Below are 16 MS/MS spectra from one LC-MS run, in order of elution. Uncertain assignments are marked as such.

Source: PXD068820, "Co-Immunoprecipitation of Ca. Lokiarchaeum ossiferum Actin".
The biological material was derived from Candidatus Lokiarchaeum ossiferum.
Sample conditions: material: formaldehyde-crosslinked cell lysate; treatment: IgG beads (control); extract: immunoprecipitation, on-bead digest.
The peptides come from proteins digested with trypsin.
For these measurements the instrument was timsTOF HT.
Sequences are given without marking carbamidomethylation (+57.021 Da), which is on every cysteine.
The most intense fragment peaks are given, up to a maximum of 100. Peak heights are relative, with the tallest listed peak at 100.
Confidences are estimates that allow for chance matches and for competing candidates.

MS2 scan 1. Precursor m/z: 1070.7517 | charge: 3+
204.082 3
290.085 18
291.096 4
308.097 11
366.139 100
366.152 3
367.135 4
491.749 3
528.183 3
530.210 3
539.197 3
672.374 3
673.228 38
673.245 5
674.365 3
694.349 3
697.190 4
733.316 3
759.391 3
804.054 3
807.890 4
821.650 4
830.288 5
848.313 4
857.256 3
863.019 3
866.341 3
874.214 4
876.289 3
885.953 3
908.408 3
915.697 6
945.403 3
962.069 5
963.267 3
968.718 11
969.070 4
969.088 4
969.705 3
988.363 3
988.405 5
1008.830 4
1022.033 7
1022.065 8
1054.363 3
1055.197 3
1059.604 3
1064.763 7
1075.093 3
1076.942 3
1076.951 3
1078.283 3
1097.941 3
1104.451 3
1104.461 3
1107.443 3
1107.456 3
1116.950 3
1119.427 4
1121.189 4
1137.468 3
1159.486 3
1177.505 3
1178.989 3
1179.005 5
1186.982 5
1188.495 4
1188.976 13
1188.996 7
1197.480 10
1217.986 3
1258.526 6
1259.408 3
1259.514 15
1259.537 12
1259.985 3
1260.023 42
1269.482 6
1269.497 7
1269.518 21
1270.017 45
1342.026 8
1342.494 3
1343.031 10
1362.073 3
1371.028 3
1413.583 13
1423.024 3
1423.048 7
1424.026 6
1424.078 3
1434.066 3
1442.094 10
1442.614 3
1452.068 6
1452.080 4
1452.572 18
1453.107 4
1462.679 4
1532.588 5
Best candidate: no confident match
Observed mass: 3209.233 Da

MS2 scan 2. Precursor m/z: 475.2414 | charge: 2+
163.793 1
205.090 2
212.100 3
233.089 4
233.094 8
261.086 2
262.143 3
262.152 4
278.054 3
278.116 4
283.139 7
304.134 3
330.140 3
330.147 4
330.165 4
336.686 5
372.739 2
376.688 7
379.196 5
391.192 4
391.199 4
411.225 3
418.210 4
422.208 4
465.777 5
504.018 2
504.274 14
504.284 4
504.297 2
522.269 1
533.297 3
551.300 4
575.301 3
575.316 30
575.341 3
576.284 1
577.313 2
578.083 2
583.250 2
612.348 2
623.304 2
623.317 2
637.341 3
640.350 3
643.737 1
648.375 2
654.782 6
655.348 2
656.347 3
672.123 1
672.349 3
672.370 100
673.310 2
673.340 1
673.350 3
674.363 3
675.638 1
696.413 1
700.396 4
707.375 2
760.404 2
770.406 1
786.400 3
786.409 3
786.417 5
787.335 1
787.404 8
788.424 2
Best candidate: none found
Observed mass: 948.468 Da

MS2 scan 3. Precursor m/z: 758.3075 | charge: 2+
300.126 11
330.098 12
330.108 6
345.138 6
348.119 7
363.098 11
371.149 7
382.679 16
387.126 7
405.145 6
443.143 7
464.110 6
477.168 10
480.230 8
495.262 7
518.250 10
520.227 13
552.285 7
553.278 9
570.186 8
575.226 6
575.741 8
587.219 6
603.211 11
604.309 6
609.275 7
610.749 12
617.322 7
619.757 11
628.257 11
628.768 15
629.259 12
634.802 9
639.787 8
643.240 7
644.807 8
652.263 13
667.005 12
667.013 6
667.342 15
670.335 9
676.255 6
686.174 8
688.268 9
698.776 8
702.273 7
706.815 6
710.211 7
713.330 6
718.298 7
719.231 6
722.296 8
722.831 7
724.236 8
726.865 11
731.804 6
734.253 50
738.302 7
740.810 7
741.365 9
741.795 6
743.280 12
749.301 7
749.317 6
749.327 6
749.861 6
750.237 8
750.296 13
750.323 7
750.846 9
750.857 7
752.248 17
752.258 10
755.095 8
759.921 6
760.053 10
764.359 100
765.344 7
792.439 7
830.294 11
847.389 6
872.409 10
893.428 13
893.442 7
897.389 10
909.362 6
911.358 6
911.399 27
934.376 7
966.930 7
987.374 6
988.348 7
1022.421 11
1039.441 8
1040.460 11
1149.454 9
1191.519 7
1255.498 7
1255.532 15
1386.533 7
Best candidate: EMSEQM[+15.9949]PDGSNFK
Match probability: 99%
Other candidates: n/a
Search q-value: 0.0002 | Protein: Elongation factor 2 (NEF87_001175, A0ABY6HN09) | Location: 731-743 | Observed mass: 1514.600 Da
Annotation: 330.108 b3-H2O, 348.119 b3, 382.679 y7 2+, 405.145 EQM[+15.9949] internal, 477.168 b4, 495.262 y4, 520.227 y9 2+, 552.285 y5, 575.741 y10-H2O 2+, 587.219 b5-H2O, 619.757 y11-NH3 2+, 628.257 y11 2+, 734.253 b6-H2O, 749.301 precursor-H2O 2+, 752.258 b6, 764.359 y7, 911.399 y8, 1022.421 y9-NH3, 1039.441 y9, 1255.532 y11

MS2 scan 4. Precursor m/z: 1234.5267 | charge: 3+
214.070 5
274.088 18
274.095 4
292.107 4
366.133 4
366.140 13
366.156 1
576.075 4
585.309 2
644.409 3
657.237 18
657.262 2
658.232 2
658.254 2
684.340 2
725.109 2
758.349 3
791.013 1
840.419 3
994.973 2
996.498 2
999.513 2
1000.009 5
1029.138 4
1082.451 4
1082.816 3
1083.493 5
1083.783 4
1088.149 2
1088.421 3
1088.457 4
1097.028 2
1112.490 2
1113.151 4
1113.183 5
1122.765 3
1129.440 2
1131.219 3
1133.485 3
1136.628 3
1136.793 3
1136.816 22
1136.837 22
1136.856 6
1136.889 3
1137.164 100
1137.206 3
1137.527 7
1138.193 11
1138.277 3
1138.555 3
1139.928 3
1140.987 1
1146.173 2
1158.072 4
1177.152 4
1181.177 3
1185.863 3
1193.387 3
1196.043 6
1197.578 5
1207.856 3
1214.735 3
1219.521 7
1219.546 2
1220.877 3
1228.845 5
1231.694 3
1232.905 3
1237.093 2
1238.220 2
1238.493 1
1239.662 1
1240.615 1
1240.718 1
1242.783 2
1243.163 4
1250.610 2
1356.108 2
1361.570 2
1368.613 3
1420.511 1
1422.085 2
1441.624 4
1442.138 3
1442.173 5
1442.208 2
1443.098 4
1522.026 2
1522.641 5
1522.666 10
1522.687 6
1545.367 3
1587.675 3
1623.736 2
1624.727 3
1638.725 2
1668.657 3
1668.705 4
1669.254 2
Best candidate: unknown
Observed mass: 3700.558 Da

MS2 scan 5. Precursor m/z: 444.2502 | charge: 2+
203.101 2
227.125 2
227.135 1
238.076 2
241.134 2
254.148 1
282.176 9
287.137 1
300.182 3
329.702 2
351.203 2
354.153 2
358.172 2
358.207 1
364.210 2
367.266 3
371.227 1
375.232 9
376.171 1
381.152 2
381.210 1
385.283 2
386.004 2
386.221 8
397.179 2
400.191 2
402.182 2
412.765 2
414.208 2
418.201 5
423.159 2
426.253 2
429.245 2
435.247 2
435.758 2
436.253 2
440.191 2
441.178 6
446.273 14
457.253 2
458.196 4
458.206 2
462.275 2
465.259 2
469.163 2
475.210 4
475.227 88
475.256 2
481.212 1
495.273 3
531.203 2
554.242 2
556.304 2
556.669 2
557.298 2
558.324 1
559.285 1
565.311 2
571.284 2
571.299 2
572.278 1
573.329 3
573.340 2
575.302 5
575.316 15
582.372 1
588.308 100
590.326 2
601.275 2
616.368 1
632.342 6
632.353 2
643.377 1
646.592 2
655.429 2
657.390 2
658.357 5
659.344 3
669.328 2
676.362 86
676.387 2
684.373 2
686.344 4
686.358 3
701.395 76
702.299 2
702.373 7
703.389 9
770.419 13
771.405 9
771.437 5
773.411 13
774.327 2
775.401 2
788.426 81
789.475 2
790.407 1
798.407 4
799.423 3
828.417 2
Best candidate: VSLIGNER
Match probability: 95%
Other candidates: n/a
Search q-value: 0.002 | Protein: GTP-binding protein (NEF87_004000, A0ABY6HW30) | Location: 7-14 | Observed mass: 886.486 Da
Annotation: 282.176 b3-H2O, 287.137 y2-NH3, 351.203 y6 2+, 371.227 SLIG internal, 400.191 y3-H2O, 418.201 y3, 435.247 precursor-H2O 2+, 458.196 y4-NH3, 475.227 y4, 571.284 y5-NH3, 588.308 y5, 684.373 y6-NH3, 701.395 y6, 770.419 y7-H2O, 771.405 y7-NH3, 788.426 y7

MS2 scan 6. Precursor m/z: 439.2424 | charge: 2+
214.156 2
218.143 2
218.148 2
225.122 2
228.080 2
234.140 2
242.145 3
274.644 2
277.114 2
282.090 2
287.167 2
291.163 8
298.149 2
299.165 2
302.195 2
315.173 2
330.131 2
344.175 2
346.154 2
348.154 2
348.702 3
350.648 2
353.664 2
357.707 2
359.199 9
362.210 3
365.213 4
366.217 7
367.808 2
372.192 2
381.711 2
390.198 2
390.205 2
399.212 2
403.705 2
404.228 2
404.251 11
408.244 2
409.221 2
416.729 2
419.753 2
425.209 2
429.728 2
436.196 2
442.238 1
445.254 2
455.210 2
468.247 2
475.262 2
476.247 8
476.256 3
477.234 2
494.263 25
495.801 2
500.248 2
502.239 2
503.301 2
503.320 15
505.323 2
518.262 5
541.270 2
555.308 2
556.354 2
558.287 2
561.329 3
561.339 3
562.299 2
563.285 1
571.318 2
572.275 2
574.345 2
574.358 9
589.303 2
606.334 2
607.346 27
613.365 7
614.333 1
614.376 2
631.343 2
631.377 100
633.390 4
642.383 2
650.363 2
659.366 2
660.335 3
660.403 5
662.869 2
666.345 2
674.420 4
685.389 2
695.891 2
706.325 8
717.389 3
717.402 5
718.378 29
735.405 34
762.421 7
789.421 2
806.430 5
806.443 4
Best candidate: AAQIEFAK
Match probability: 95%
Other candidates: n/a
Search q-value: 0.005 | Protein: LL-diaminopimelate aminotransferase (NEF87_000606, A0ABY6HLD2) | Location: 31-38 | Observed mass: 876.470 Da
Annotation: 218.148 y2, 348.154 EFA internal, 359.199 y6-H2O 2+, 366.217 b4-H2O, 372.192 IEF-H2O internal, 390.205 IEF internal, 476.247 y4-H2O, 477.234 y4-NH3, 494.263 y4, 518.262 QIEF internal, 607.346 y5, 660.335 b6, 717.389 y6-H2O, 718.378 y6-NH3, 735.405 y6, 789.421 y7-NH3, 806.443 y7

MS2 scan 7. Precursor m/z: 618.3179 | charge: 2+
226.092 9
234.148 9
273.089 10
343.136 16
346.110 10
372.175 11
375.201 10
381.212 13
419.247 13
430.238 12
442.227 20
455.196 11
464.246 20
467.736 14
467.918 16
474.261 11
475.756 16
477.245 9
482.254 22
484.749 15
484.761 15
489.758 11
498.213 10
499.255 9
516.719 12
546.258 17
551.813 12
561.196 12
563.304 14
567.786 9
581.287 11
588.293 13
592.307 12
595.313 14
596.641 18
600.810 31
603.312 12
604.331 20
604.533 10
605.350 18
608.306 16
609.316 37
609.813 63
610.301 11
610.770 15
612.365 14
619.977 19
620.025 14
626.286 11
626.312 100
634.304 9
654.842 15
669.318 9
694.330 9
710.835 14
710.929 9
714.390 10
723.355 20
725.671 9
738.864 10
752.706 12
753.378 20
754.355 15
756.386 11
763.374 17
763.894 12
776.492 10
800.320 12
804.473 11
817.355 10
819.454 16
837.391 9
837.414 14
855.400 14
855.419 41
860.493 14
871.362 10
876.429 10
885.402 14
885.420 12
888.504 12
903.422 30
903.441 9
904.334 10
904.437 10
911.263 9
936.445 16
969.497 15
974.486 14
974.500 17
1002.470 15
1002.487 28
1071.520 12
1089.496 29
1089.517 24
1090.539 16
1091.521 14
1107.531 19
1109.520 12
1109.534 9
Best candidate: unknown
Observed mass: 1234.621 Da

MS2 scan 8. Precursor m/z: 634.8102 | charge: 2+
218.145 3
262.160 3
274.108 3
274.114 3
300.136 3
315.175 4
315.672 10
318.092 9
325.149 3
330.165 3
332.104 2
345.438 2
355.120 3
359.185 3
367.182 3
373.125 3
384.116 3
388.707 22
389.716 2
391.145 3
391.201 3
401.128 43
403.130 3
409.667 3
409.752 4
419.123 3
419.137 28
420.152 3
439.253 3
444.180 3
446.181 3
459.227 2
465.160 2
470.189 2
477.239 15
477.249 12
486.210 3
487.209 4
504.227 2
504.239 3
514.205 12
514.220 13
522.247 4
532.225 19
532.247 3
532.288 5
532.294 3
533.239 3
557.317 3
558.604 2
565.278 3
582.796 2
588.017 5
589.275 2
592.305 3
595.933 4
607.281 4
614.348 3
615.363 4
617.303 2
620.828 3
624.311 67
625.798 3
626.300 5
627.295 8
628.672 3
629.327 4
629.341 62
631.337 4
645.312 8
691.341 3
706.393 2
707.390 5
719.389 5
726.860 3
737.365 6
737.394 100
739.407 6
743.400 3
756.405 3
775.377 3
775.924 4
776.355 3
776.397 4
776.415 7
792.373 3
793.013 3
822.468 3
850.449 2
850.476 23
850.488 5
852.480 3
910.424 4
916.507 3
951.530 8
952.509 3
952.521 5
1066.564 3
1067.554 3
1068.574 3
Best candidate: unknown
Observed mass: 1267.606 Da

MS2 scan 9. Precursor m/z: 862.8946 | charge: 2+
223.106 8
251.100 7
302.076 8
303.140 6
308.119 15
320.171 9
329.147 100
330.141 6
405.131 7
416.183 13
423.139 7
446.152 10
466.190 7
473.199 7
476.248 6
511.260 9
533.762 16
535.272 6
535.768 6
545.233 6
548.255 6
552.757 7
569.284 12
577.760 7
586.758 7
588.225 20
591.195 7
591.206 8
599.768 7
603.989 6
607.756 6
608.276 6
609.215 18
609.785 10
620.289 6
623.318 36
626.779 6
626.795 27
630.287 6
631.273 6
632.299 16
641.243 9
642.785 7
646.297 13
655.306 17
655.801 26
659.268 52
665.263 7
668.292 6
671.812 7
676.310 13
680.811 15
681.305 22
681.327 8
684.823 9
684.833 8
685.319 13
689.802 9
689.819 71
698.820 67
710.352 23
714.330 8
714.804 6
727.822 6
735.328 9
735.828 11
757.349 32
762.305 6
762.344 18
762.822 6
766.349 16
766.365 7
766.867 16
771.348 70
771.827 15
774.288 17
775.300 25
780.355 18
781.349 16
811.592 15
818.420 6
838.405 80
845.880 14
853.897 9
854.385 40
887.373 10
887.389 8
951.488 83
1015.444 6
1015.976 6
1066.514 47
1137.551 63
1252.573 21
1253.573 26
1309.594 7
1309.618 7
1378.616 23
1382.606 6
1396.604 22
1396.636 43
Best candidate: none found
Observed mass: 1723.775 Da

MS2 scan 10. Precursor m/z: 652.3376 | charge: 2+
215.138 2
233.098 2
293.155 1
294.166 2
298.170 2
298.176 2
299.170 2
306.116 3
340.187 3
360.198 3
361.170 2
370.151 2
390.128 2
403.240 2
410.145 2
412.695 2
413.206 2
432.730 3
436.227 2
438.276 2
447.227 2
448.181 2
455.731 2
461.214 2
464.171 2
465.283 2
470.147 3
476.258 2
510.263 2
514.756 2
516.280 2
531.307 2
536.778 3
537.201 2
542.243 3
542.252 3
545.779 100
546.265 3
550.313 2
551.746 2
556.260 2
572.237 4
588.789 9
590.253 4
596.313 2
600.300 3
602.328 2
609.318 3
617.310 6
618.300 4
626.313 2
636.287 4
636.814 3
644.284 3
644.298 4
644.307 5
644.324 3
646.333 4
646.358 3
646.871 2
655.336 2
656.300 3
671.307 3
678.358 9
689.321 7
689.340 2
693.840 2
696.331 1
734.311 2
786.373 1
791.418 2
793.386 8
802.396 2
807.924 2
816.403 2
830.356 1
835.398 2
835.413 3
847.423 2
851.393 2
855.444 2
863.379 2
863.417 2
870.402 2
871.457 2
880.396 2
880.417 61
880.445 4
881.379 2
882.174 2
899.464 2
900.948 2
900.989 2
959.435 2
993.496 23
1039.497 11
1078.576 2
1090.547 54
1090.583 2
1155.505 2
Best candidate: NVPISDELFNR
Match probability: 99%
Other candidates: n/a
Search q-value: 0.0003 | Protein: GTP-binding protein (NEF87_004663, A0ABY6HYA9) | Location: 3-13 | Observed mass: 1302.661 Da
Annotation: 298.176 PIS internal, 436.227 y3, 531.307 y4-H2O, 536.778 y9-H2O 2+, 542.243 PISDE internal, 545.779 y9 2+, 626.313 b6, 678.358 y5, 793.386 y6, 863.379 y7-NH3, 880.417 y7, 993.496 y8, 1090.547 y9

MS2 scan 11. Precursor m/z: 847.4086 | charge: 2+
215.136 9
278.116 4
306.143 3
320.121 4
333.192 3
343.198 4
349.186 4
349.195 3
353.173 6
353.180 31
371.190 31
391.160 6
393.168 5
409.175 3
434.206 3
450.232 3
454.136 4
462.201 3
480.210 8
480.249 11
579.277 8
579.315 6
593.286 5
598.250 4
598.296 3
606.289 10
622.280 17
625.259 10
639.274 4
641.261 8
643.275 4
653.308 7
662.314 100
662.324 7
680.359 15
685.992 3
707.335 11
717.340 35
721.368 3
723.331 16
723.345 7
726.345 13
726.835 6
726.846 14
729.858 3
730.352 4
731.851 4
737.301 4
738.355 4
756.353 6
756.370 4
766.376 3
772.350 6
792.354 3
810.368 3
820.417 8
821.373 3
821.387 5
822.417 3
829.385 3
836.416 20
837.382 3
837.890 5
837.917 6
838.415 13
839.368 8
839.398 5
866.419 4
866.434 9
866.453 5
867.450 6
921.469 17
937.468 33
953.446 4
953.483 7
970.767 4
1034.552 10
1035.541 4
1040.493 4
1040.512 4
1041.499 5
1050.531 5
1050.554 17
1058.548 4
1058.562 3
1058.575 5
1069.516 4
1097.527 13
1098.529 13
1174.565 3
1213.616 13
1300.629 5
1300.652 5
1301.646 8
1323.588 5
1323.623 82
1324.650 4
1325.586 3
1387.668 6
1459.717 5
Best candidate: ELQPEGSSWTVDFAK
Match probability: 99%
Other candidates: n/a
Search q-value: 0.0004 | Protein: Elongation factor 2 (NEF87_001175, A0ABY6HN09) | Location: 188-202 | Observed mass: 1692.803 Da
Annotation: 215.136 a2, 343.198 a3, 353.180 b3-H2O, 371.190 b3, 450.232 b4-H2O, 462.201 SSWT internal, 480.249 y4, 579.277 b5-H2O, 579.315 y5, 653.308 y12-H2O 2+, 662.314 y12 2+, 680.359 y6, 717.340 y13-H2O 2+, 723.331 b7-H2O, 726.345 y13 2+, 726.846 y13 2+ isotope, 810.368 b8-H2O, 838.415 precursor-H2O 2+, 866.434 y7, 953.483 y8, 1040.512 y9, 1097.527 y10, 1098.529 y10 isotope, 1323.623 y12

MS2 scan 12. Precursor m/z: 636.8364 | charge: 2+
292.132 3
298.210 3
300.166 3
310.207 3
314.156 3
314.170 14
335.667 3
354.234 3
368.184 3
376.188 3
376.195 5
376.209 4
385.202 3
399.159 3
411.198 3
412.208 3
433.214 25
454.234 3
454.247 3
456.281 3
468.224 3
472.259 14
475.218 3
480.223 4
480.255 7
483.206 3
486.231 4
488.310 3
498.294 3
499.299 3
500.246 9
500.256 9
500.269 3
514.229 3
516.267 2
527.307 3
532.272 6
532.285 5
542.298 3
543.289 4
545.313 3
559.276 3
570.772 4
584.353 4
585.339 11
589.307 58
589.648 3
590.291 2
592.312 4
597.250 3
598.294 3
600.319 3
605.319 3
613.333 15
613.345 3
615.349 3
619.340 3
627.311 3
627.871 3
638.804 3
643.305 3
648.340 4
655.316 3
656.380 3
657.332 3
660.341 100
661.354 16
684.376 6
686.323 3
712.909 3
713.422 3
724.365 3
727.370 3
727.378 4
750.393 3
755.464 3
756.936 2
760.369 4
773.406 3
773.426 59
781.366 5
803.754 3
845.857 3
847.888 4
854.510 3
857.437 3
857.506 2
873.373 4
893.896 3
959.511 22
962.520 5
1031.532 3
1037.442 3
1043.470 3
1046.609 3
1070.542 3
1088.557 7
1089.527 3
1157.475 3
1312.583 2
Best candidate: no peptide assigned
Observed mass: 1271.658 Da

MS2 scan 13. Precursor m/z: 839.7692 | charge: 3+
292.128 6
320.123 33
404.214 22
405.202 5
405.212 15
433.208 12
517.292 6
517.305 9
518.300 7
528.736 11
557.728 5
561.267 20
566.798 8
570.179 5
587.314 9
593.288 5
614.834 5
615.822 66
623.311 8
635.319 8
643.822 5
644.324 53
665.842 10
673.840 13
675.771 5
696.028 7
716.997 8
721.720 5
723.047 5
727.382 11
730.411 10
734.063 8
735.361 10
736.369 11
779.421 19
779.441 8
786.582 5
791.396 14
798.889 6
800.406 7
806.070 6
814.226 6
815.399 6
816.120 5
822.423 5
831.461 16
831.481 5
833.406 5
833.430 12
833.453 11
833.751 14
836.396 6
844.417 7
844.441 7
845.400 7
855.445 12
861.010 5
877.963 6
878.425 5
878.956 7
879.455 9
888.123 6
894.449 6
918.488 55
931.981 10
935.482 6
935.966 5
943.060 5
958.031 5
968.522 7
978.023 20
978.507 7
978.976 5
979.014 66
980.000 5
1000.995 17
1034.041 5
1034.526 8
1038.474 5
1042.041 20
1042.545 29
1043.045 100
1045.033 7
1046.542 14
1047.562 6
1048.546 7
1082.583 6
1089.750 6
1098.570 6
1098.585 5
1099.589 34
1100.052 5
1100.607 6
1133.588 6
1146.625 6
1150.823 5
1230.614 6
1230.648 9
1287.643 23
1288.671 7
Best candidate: unidentified
Observed mass: 2516.286 Da

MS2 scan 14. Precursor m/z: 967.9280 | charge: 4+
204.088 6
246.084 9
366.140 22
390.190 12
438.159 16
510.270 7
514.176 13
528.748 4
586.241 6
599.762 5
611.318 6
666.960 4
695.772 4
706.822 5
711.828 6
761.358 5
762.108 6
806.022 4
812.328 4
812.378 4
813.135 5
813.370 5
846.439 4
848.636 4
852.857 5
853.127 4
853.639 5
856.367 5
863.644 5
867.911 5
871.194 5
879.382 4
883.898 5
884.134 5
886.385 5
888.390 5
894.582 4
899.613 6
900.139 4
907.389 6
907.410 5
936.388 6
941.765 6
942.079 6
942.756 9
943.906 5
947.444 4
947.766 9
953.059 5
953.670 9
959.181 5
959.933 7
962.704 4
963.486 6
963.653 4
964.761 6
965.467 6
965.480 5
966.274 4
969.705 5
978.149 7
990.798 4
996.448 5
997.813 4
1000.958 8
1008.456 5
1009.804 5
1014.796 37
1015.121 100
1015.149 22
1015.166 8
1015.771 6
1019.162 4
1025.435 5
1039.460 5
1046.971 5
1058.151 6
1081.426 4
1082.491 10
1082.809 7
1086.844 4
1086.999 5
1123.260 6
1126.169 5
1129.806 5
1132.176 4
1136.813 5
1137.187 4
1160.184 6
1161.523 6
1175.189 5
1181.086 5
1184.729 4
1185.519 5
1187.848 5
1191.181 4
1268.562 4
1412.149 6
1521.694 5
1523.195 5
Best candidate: unknown
Observed mass: 3867.683 Da

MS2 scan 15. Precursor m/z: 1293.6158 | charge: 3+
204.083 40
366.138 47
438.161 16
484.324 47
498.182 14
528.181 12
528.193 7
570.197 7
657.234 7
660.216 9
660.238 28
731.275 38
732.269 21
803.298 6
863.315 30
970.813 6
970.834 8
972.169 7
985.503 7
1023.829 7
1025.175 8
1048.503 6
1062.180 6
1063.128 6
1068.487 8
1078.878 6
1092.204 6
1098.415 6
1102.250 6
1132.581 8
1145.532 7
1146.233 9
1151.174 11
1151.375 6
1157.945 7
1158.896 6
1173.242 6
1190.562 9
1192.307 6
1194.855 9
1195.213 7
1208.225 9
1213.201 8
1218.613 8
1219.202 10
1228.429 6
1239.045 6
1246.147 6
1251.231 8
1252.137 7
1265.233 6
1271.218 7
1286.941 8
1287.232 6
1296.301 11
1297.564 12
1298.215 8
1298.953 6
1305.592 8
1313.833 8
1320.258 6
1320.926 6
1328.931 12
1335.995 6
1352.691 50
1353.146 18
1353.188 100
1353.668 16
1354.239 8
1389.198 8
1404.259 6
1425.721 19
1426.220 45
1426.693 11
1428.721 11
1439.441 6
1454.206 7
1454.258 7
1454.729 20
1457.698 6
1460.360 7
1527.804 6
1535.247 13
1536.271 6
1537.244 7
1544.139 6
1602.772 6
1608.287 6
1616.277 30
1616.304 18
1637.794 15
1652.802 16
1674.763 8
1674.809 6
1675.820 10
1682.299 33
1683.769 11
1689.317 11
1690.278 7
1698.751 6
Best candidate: no reliable match
Observed mass: 3877.826 Da

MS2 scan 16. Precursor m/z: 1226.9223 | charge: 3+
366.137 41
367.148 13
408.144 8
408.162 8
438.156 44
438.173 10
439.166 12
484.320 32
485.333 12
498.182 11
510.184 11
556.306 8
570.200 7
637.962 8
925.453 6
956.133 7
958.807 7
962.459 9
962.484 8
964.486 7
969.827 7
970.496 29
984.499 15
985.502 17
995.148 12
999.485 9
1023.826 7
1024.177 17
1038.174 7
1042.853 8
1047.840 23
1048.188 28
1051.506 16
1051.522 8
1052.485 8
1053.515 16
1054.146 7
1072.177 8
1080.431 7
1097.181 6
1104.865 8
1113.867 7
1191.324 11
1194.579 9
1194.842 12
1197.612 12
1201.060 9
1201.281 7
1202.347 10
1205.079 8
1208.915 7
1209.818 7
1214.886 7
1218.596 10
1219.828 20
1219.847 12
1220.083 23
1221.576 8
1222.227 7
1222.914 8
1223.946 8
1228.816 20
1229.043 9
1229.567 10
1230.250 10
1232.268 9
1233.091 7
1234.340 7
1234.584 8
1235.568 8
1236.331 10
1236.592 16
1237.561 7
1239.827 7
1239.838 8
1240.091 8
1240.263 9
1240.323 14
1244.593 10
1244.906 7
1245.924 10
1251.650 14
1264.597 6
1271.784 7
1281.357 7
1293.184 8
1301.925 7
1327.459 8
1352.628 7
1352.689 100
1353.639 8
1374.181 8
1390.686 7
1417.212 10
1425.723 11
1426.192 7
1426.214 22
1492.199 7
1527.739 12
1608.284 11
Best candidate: no confident match
Observed mass: 3677.745 Da